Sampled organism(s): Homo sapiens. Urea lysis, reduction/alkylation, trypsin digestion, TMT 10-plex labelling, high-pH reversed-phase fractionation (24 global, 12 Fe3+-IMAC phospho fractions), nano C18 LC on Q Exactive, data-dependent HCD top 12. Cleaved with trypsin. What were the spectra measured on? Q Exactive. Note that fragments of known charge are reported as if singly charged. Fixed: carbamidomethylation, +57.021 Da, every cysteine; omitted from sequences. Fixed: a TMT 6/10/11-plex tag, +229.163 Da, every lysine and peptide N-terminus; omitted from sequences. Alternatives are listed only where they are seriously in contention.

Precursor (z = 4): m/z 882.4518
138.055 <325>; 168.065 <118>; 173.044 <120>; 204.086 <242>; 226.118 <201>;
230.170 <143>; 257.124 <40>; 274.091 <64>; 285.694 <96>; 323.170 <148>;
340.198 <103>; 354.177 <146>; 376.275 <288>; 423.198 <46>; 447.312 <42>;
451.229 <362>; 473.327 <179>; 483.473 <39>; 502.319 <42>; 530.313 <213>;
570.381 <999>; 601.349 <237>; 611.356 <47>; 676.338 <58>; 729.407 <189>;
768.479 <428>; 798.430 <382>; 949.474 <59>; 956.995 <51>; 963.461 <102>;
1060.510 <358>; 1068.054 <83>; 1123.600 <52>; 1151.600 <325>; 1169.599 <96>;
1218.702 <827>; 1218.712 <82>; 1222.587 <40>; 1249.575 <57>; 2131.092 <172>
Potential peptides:
1. GSGVAQS(ph)PQQPPPQQQQQQPPQQPTPPK (90%)
Modified residues: phosphorylation on S7 | Molecular formula: C144[13C]8H243N42[15N]2O50P | Calculated monoisotopic mass: 3525.7771 Da | Explained intensity: 71% | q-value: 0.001 | From protein: Phosphofurin acidic cluster sorting protein 1 (PACS1, Q6VY07) | Location: 22-49 | Precursor neutral mass: 3525.778 Da | Residues whose order the peaks leave open: G1-V4, S7-Q10, P11-Q19, P20-Q23, P24-T25
Labelled peaks:
  376.275 y1 +K
  473.327 y2 +P
  570.381 y3 +P
  285.694 y3^2+
  768.479 y5 +PT
  1218.702 y9
  530.313 b4
  601.349 b5 +A
  729.407 b6 +Q
  1249.575 b10
  798.430 b7-H3PO4
  1151.600 b10-H3PO4
  502.319 a4
  226.118 int. PQ
  257.124 int. QQ
  323.170 int. QPP
  354.177 int. PQQ
  451.229 int. PQQP
  676.338 int. PPPQQQ
  230.170 intact tag